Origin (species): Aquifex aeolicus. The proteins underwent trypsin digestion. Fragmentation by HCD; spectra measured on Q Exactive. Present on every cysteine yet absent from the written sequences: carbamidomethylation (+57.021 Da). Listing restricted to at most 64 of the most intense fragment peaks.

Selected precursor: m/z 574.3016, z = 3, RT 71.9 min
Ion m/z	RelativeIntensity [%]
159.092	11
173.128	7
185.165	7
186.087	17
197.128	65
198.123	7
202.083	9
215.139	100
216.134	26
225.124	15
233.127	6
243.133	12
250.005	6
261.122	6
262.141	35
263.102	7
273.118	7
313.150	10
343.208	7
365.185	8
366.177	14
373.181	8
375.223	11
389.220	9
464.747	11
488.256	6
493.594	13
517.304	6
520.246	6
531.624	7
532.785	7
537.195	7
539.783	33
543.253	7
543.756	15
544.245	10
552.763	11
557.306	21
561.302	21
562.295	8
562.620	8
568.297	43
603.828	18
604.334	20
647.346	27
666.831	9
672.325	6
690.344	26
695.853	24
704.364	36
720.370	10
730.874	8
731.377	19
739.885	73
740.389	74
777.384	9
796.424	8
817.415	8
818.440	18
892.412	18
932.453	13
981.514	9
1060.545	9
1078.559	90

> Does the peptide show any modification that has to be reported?
No reportable modification.

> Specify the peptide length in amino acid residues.
Peptide length = 14 residues.

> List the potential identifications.
* ELANSKPYKEWLDK (confidence 99%)

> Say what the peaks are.
262.14  y2
375.22  y3
561.30  y4
690.34  y5
818.44  y6
981.51  y7
1078.56  y8
539.78  y8 2+
603.83  y9 2+
647.35  y10 2+
704.36  y11 2+
739.89  y12 2+
493.59  y12 3+
796.42  y13 2+
243.13  b2
740.39  b7
672.33  y5-H2O
1060.55  y8-H2O
695.85  y11-NH3 2+
730.87  y12-H2O 2+
731.38  y12-NH3 2+
225.12  b2-H2O
215.14  a2
568.30  precursor-H2O 3+
186.09  internal-AN
198.12  internal-SK-H2O
202.08  internal-NS
216.13  internal-SK
233.13  internal-PY-CO
261.12  internal-PY
273.12  internal-ANS
389.22  internal-KPY
557.31  internal-KEWL
159.09  imm(W)
604.33  y9 2+ iso1